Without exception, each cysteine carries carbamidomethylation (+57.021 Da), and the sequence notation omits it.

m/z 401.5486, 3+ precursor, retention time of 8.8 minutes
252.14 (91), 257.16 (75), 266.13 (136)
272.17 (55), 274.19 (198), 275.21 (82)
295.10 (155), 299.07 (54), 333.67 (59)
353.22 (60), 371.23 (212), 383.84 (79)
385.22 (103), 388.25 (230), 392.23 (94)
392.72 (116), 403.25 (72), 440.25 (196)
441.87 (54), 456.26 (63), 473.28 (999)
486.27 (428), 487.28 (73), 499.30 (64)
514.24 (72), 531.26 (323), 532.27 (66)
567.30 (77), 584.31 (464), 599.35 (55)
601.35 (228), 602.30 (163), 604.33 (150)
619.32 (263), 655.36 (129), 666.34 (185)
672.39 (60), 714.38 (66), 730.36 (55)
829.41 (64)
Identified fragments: 274.19 is y2; 473.28 is y4; 601.35 is y5; 672.39 is y6; 371.23 is b3; 531.26 is b4; 266.13 is b4^2; 602.30 is b5; 730.36 is b6; 257.16 is y2-NH3; 385.22 is y3-NH3; 456.26 is y4-NH3; 584.31 is y5-NH3; 655.36 is y6-NH3; 353.22 is b3-H2O; 514.24 is b4-NH3
Candidates, best first:
1) KELCAQAQVR, probability 0.99
Modifications: only the fixed ones | Formula: C49H87N17O16S | Calculated mass: 1201.6237 Da | Cleavages seen: 5 of 9 | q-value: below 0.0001 | Organism: Myxococcus xanthus | Stretches of unproven order: K1-L3, A7-Q8, V9-R10

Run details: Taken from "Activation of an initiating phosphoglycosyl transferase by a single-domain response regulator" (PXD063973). The origin of the sample is Myxococcus xanthus DK 1622. The sample: strain: DK1622 background; material: cells. The peptides result from digestion with trypsin. Measured on Orbitrap Exploris 480 (HCD).